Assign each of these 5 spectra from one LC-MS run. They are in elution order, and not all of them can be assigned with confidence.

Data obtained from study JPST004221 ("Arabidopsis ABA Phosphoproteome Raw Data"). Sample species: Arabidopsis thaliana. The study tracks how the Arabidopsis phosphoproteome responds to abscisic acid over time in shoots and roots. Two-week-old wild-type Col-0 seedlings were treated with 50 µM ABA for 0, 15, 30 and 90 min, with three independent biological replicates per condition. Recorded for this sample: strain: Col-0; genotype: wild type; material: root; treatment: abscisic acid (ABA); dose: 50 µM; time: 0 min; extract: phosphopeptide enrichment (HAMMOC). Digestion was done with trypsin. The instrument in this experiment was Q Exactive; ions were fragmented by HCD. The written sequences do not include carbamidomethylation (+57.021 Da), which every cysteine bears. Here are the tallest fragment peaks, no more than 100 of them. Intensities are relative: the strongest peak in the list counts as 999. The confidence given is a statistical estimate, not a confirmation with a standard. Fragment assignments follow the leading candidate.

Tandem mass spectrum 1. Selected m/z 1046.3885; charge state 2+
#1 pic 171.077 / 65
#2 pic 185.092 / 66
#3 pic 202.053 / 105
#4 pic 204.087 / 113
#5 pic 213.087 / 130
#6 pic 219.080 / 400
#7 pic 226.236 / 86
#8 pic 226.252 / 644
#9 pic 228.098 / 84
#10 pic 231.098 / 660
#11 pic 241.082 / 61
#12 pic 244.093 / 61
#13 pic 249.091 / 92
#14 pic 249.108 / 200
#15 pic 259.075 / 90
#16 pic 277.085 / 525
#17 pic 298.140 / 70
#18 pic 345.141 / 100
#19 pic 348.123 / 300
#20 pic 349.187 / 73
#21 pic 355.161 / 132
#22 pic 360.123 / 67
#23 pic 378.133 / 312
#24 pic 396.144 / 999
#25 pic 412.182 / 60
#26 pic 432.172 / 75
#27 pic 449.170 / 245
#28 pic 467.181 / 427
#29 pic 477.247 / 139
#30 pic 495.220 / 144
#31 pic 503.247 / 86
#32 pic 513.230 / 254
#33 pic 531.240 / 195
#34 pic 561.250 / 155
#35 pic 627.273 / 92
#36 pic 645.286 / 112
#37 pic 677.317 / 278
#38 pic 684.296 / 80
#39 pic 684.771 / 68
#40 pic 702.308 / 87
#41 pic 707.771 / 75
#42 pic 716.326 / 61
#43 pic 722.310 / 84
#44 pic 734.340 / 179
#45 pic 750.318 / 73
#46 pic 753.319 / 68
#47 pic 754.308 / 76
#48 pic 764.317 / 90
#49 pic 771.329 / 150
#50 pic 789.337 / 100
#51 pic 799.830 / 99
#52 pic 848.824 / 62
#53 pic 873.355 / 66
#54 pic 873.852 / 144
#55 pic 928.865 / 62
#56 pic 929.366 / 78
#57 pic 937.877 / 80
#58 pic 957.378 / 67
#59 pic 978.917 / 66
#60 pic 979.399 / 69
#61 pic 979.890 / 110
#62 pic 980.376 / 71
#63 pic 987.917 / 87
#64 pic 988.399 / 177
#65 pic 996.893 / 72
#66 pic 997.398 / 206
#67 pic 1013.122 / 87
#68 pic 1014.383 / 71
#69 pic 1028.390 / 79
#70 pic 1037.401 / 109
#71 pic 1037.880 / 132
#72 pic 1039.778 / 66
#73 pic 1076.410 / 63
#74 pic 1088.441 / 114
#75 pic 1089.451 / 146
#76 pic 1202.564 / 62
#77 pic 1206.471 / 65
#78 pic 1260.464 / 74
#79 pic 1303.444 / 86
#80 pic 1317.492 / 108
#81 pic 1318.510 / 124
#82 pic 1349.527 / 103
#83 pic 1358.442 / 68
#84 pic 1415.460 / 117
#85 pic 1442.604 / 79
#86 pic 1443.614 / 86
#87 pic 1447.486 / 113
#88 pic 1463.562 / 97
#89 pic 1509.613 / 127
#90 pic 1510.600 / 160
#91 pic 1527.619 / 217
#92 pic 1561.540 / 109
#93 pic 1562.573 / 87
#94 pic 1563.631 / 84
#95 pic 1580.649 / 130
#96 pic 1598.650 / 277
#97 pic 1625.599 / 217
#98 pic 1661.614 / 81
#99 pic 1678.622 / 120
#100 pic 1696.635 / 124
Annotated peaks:
b2-18	213.087
internal AM[+15.9949]	219.080
b2	231.098
internal EGG	244.093
internal M[+15.9949]E-28	249.091
y2	249.108
internal M[+15.9949]E-18	259.075
internal M[+15.9949]E	277.085
b4	345.141
internal AM[+15.9949]E	348.123
y3-18	378.133
y3	396.144
b5	432.172
y4-18	449.170
y4	467.181
a6	503.247
b6-18	513.230
b6	531.240
b7-18	627.273
b7	645.286
y6	677.317
b8-18	684.296
b8	702.308
y7-18	716.326
y7	734.340
b9-18	771.329
b9	789.337
precursor-98^2	997.398
precursor-64^2	1014.383
precursor-17^2	1037.880
b12	1076.410
b14-98	1260.464
y12	1303.444
b15-98	1317.492
y14-98	1349.527
b14	1358.442
b15	1415.460
y14	1447.486
y15-98	1463.562
b17-98	1527.619
y15	1561.540
b18-98	1598.650
b17	1625.599
b18-18	1678.622
b18	1696.635
Candidates, best first:
1. TEGGSVNGSN[+0.9840]GDS[+79.9663]DGPLAM[+15.9949]ET | 90%
Precursor error: +0.0 ppm
Measured neutral mass: 2090.762 Da
Order not shown by the fragments: T1-E2, N10-D12, S13-D14, P16-L17, E20-T21

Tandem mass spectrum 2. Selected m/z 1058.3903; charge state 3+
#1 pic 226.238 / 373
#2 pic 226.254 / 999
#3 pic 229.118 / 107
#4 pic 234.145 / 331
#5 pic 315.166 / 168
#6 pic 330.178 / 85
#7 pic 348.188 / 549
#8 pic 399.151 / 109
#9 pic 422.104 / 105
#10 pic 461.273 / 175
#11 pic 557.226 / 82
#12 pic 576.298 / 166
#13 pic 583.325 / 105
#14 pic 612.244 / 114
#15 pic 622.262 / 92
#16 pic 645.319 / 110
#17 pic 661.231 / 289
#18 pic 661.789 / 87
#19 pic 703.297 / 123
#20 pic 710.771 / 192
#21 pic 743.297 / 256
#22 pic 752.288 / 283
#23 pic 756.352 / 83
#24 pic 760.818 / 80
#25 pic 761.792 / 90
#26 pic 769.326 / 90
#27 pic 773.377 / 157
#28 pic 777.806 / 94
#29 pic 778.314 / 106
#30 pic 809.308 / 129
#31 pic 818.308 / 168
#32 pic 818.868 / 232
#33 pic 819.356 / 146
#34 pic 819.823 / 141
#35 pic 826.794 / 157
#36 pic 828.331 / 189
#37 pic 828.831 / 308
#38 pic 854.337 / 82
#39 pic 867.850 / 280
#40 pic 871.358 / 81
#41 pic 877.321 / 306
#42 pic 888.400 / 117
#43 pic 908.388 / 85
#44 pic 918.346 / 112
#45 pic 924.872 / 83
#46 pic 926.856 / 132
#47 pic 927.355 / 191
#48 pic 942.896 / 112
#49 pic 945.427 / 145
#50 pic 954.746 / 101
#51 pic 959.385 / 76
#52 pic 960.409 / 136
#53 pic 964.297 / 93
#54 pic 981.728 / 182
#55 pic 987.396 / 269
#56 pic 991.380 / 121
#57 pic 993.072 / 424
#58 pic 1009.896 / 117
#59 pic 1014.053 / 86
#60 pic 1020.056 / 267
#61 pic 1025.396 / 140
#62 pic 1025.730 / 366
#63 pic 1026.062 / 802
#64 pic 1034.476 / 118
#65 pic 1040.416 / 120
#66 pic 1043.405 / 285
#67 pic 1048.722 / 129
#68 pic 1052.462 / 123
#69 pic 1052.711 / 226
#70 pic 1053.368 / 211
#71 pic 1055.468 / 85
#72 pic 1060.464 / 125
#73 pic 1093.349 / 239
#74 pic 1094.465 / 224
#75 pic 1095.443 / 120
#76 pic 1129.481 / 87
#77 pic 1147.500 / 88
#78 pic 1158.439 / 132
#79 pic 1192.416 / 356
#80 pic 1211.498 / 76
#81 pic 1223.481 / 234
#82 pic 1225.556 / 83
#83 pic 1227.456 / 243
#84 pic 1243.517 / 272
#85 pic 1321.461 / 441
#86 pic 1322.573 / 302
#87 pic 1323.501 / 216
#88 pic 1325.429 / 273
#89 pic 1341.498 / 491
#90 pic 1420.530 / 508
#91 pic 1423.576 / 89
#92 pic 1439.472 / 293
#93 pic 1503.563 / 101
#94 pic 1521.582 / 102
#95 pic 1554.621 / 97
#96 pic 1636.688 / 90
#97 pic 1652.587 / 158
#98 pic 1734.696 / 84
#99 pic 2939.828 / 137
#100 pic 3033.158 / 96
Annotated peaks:
internal EV	229.118
y2	234.145
internal VTN	315.166
y3-18	330.178
y3	348.188
b4-98	399.151
y4	461.273
b6-98	557.226
y5	576.298
b11-98^2	612.244
y6-98	645.319
b11^2	661.231
b12^2	710.771
y6	743.297
b13-18^2	752.288
b14-98^2	769.326
y7-98	773.377
y14-98^2	777.806
y14-98^2 M+1	778.314
b14-18^2	809.308
b14^2	818.308
b15-98^2	818.868
y14^2	826.794
y15-98^2	828.331
y15-98^2 M+1	828.831
y7-17	854.337
b15^2	867.850
y7	871.358
y15^2	877.321
y8-98	888.400
y16-17^2	918.346
b16^2	924.872
y16^2	926.856
y16^2 M+1	927.355
y9-98	945.427
b17-98^2	959.385
b8	964.297
y17^2	991.380
y9-18	1025.396
precursor-98^3	1025.730
precursor-98^3 M+1	1026.062
y9	1043.405
precursor-17^3	1052.711
y10-98	1060.464
b9	1093.349
y10	1158.439
b10	1192.416
b11-98	1223.481
y11-98	1227.456
b11	1321.461
y11	1325.429
y12-98	1341.498
b12	1420.530
y12	1439.472
b13-18	1503.563
b13	1521.582
y14-98	1554.621
y14	1652.587
b15	1734.696
Candidates, best first:
1. AES[+79.9663]ETGT[+79.9663]KEVEVTNVNS[+79.9663]DGDQS[+79.9663]DINSK | 50%
2. AESET[+79.9663]GT[+79.9663]KEVEVTNVNS[+79.9663]DGDQS[+79.9663]DINSK | 35%
3. AES[+79.9663]ET[+79.9663]GTKEVEVTNVNS[+79.9663]DGDQS[+79.9663]DINSK | 15%
These differ only in where the modification sits.
Measured neutral mass: 3172.149 Da

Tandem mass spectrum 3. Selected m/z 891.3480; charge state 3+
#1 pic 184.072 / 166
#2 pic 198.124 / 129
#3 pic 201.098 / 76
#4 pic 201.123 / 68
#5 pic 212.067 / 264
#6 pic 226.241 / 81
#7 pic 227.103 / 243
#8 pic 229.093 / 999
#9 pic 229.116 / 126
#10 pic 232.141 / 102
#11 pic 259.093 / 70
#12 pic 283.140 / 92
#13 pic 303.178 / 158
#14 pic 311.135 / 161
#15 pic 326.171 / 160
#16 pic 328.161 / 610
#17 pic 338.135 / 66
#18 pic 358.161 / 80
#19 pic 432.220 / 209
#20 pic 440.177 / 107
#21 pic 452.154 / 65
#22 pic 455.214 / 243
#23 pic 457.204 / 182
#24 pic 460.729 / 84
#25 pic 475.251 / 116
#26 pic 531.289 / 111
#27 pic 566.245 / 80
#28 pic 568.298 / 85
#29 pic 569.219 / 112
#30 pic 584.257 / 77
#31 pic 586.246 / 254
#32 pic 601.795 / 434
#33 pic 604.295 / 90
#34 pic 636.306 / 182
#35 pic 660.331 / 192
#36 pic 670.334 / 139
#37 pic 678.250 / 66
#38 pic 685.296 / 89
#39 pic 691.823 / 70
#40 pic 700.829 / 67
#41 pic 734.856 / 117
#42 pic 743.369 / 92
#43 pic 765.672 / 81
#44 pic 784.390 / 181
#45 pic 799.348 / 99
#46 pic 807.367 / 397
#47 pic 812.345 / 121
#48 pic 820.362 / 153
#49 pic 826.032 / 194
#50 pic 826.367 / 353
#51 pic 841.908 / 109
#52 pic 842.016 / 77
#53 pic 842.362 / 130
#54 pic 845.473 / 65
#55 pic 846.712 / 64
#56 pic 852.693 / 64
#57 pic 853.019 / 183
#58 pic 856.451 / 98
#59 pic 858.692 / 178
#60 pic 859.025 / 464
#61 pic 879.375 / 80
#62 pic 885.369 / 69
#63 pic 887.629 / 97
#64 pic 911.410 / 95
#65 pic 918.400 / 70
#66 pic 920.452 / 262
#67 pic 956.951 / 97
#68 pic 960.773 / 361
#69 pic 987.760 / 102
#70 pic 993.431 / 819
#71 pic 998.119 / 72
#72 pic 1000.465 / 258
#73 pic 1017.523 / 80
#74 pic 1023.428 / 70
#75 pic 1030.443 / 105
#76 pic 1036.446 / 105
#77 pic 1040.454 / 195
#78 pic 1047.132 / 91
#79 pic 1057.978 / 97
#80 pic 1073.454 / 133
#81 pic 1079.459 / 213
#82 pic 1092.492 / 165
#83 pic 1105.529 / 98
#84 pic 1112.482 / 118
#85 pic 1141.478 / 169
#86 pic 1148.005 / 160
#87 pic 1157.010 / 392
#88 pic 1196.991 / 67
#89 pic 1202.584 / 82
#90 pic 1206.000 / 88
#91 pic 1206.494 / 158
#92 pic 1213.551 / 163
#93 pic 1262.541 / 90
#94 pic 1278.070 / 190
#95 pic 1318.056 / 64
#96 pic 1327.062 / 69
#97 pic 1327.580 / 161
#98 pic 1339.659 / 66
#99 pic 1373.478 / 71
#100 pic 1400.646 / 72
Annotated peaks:
b2-98	198.124
y2	232.141
y3	303.178
y4	432.220
b4-98	452.154
y8^2	460.729
y5	531.289
y11^2	601.795
y12-98^2	636.306
y6	660.331
b6-98	678.250
y12^2	685.296
y13-98^2	700.829
y7-64	743.369
y14^2	799.348
y7	807.367
y8-64	856.451
precursor-98^3	858.692
precursor-98^3 M+1	859.025
y8	920.452
y10	1105.529
y11	1202.584
y13-98	1400.646
Candidates, best first:
1. S[+79.9663]KSS[+79.9663]PENGQVES[+79.9663]PGQIM[+15.9949]EVEAGR | 65%
2. S[+79.9663]KS[+79.9663]SPENGQVES[+79.9663]PGQIM[+15.9949]EVEAGR | 20%
3. SKS[+79.9663]S[+79.9663]PENGQVES[+79.9663]PGQIM[+15.9949]EVEAGR | 5%
These differ only in where the modification sits.
Measured neutral mass: 2671.022 Da

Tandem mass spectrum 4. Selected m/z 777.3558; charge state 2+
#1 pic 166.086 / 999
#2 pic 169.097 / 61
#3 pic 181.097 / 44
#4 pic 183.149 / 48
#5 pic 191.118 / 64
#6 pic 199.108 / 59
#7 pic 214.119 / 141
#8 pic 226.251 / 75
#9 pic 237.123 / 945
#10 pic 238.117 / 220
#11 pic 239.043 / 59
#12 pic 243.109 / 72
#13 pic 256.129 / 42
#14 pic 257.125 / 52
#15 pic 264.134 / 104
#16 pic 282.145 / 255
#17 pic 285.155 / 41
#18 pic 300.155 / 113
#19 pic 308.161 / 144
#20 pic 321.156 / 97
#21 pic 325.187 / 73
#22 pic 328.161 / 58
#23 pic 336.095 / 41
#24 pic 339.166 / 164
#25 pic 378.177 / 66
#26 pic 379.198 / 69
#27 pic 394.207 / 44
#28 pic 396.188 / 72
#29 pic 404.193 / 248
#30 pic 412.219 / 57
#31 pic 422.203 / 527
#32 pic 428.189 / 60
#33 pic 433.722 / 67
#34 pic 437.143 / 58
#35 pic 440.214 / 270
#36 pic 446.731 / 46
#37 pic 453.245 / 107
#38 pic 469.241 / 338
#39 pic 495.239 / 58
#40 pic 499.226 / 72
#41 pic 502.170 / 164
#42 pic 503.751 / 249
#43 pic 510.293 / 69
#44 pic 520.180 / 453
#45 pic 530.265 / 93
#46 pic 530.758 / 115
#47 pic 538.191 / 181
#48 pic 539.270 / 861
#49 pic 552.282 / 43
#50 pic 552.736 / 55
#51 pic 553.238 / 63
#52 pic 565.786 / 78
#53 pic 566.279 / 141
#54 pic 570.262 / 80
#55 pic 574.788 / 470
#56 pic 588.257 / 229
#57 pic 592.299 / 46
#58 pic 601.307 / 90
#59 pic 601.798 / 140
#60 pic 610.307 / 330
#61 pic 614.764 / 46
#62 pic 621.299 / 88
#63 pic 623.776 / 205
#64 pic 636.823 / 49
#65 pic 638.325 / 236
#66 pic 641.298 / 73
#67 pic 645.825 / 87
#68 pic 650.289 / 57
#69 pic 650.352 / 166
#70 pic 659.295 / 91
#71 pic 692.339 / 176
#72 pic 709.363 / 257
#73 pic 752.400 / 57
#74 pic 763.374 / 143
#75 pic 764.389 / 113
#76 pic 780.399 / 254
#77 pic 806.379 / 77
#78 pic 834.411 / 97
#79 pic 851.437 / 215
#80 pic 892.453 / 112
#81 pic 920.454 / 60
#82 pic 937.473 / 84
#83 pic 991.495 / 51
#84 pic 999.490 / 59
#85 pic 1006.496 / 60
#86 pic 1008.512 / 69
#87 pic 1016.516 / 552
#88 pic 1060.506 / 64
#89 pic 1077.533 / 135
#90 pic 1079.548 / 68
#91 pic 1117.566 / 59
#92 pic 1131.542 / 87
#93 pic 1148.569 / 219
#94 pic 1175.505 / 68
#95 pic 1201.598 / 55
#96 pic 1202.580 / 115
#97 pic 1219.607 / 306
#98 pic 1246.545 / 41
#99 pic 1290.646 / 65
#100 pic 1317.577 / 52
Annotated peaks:
y1	166.086
internal AAA	214.119
y2	237.123
b3-98	238.117
b2	239.043
internal NAA	257.125
internal PTT-18	282.145
internal AAAA	285.155
internal PTT	300.155
y3	308.161
internal PIN	325.187
internal NAAA	328.161
b3	336.095
b4-98	339.166
y4	379.198
internal NQNA	428.189
b4	437.143
b5-98	440.214
internal PINQ	453.245
internal PTTPI	510.293
b5-18	520.180
b5	538.191
internal PINQNA	638.325
b7-98	650.352
y7	692.339
b8-98	764.389
y8	806.379
b9-98	892.453
y10-17	999.490
b10-98	1006.496
y10	1016.516
b11-98	1077.533
y11	1117.566
b12-98	1148.569
b11	1175.505
b13-98	1219.607
b12	1246.545
b14-98	1290.646
b13	1317.577
Candidates, best first:
1. S[+79.9663]APTTPINQNAAAAF | 99%
Precursor error: +3.1 ppm
Measured neutral mass: 1552.697 Da
Order not shown by the fragments: S1-A2, P6-I7, Q9-A11

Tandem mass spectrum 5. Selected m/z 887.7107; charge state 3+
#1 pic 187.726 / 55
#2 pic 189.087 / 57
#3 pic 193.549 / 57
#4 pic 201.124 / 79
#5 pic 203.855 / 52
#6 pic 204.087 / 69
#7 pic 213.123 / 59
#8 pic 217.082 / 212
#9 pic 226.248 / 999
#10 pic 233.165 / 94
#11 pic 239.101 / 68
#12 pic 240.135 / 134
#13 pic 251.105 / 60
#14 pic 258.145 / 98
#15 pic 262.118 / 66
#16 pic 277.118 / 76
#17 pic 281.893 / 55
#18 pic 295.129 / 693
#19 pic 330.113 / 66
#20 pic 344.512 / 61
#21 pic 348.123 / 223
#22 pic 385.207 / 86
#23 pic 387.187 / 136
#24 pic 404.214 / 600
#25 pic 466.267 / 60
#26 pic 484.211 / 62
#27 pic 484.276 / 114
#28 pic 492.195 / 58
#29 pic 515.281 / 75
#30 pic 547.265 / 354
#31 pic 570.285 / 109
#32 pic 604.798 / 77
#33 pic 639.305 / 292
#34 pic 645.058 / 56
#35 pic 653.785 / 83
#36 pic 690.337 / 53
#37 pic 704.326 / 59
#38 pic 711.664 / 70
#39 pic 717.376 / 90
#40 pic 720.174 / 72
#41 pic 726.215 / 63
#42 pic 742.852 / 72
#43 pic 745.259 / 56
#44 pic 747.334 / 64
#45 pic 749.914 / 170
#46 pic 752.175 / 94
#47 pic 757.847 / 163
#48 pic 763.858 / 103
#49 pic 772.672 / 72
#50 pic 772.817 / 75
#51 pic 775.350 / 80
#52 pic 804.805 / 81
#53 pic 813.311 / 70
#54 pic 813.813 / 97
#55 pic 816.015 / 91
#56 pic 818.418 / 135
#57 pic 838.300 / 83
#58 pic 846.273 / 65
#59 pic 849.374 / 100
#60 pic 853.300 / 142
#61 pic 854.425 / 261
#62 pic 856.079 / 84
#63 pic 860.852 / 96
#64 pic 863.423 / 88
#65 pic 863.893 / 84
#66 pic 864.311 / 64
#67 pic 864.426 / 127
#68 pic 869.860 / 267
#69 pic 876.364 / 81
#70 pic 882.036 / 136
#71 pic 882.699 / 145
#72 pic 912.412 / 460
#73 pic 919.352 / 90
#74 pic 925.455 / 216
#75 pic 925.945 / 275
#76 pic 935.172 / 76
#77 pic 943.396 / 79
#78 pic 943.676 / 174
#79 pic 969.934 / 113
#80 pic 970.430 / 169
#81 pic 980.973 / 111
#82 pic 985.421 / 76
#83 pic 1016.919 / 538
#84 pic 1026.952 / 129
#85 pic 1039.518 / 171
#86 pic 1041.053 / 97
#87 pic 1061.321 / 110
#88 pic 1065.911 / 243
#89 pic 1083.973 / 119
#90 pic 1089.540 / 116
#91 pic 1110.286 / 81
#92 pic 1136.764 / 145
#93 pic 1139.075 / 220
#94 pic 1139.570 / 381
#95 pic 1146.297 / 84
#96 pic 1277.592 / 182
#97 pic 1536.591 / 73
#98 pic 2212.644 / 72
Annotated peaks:
a2	189.087
b2	217.082
b3-18	330.113
b3	348.123
y5	547.265
y11^2	570.285
y12-98^2	604.798
y12^2	653.785
y7	717.376
y8	818.418
b7	838.300
y17-98^2	863.423
y16^2	863.893
precursor-17^3	882.036
y17^2	912.412
y18^2	969.934
y18^2 M+1	970.430
y19^2	1026.952
y20^2	1083.973
y11	1139.570
Candidates, best first:
1. TDMFNNDPSFVSS[+79.9663]PHSTGIPGSMR | 98%
Precursor error: +2.5 ppm
Measured neutral mass: 2660.110 Da
Order not shown by the fragments: T1-D2, S9-S12, P14-S16, G18-I19, P20-R24